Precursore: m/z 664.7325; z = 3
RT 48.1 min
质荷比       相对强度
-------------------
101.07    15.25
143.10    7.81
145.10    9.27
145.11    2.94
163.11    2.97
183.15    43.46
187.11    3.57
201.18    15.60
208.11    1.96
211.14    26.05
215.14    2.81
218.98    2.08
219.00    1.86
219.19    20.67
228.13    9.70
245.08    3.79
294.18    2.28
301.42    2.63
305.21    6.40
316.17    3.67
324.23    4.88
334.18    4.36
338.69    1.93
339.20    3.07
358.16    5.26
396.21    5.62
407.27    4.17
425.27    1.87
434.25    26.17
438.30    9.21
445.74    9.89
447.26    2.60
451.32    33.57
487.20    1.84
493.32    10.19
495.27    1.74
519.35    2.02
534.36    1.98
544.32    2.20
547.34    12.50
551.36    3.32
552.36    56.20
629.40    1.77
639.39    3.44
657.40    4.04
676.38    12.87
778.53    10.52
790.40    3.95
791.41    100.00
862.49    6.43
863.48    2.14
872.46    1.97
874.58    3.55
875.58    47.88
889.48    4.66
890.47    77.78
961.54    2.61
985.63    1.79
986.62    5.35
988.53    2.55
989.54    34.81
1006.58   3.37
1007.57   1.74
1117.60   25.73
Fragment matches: imm Q = 101.07, internal-PI-CO = 183.15, internal-PI = 211.14, internal-IT = 215.14, internal-VQ = 228.13, internal-ED = 245.08, cleaved tag = 305.21, internal-PII = 324.23, internal-QPI = 339.20, internal-LED = 358.16, internal-PIIT = 425.27, b1 = 434.25, y5 2+ = 438.30, y1 = 451.32, y6-H2O 2+ = 493.32, a2 = 519.35, y2-H2O = 534.36, b2 = 547.34, y2 = 552.36, b3 = 676.38, y4 = 778.53, b4 = 791.41, b5-H2O = 872.46, y5 = 875.58, b5 = 890.47, a6 = 961.54, y6-H2O = 985.63, y6-NH3 = 986.62, b6 = 989.54, b7 = 1117.60
Rank 1: (+304.21)-ELEDVVQPIITK(+304.21)
ID confidence: 99%
Close rivals: none found
Modified residues: an iTRAQ 8-plex tag on the N-terminus and an iTRAQ 8-plex tag on K12 | Formula: C76[13C]14H154N20[15N]2O27 | Monoisotopic mass: 1991.1764 Da | Error: -0.4 ppm | Intensity explained: 80% | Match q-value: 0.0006 | Neutral mass: 1991.176 Da

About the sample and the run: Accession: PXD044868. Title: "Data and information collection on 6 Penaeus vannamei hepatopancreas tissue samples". Biological source: Penaeus vannamei. Conditions of this sample: material: hepatopancreas; treatment: white spot syndrome virus infection; time: 12 h post infection. Proteolysis: trypsin. The instrument was Q Exactive HF.